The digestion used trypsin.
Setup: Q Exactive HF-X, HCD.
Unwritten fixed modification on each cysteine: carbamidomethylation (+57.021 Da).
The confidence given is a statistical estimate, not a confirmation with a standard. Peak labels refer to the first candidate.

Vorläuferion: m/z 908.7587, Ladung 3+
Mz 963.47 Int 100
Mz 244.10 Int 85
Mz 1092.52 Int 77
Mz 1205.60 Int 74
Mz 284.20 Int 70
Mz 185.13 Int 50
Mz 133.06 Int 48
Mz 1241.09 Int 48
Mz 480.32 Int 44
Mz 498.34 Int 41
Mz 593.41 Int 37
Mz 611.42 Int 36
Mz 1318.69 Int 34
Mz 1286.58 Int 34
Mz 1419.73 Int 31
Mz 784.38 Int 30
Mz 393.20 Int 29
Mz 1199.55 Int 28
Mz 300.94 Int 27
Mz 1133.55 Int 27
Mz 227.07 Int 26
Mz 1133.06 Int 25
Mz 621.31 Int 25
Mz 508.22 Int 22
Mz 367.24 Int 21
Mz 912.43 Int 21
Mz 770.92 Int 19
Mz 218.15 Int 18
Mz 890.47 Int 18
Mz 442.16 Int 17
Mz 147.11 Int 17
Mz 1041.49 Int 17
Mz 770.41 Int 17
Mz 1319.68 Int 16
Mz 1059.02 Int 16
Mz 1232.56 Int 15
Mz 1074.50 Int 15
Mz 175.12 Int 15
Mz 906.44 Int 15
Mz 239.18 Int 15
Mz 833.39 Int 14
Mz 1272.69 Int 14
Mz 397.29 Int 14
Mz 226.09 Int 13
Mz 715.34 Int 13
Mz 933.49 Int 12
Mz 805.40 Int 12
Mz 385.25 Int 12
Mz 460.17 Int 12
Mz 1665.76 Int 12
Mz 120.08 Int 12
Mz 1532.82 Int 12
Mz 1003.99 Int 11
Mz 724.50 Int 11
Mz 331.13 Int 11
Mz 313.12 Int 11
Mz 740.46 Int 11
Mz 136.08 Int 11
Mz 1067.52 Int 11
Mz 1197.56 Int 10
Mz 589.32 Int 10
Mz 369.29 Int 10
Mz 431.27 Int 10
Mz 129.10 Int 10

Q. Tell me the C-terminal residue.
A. Arginine (R).

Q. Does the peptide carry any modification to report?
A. The answer is no.

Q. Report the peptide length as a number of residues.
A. It has 23 residues.

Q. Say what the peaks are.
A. 175.12 y1 +R, 393.20 y3 +SM, 508.22 y4 +D, 621.31 y5 +I, 784.38 y6 +Y, 912.43 y7 +Q, 1041.49 y8 +E, 1199.55 y10 +GT, 1286.58 y11 +S, 1665.76 y14 +HEL, 833.39 y14^2+, 1067.52 y18^2+, 1133.06 y19^2+ +M, 1197.56 y20^2+ +E, 1241.09 y21^2+ +S, 244.10 b2 +DQ, 331.13 b3 +S, 460.17 b4 +E, 1059.02 y18-NH3^2+, 1232.56 y21-NH3^2+, 226.09 b2-H2O, 227.07 b2-NH3, 313.12 b3-H2O, 442.16 b4-H2O, 136.08 Imm-Y

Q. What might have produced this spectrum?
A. DQSEMQNLIHELSGTEQYIDSMR
Estimated confidence: 0.99
Other candidates: n/a
Likely co-fragmented peptide: IAVLTLIEGTTDEEIAK, 2+, precursor 908.51. Ions: 147.11 y1, 185.13 b2, 218.15 y2, 284.20 b3, 397.29 b4, 498.34 b5, 611.42 b6, 724.50 b7, 805.40 y7, 963.47 y9, 1092.52 y10, 1205.60 y11, 1318.69 y12, 1419.73 y13, 1532.82 y14